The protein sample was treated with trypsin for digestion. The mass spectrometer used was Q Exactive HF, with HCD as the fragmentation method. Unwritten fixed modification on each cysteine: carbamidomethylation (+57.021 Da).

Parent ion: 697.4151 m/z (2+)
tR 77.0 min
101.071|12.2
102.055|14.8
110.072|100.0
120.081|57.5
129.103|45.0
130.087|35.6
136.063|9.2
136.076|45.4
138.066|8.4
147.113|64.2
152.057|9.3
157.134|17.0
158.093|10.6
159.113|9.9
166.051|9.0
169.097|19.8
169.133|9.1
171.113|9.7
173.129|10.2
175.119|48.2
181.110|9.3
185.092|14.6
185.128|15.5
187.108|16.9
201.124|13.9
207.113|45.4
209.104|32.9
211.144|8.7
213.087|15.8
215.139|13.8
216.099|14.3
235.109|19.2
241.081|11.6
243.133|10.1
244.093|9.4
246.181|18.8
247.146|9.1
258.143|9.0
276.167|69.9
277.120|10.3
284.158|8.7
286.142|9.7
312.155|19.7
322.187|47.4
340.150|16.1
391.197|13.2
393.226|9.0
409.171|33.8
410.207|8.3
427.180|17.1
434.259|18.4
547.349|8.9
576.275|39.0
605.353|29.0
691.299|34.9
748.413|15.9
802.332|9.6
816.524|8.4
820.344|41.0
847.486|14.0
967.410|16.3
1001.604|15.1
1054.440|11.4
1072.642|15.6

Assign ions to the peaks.
mz,ion
147.11,y1
246.18,y2
434.26,y4
547.35,y5
816.52,y8
1001.60,y10
1072.64,y11
605.35,y12²⁺
185.13,b2
322.19,b3
393.23,b4
748.41,b8
847.49,b9
129.10,y1-H2O
130.09,y1-NH3
157.13,a2
110.07,Imm-H

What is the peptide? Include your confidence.
LAHANAAVVLSTVK, probability 99%

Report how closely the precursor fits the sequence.
Theory gives m/z 697.4117; the error is then +4.8 ppm.

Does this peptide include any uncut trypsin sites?
None present.

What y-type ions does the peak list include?
y1, y2, y4, y5, y8, y10, y11 and y12.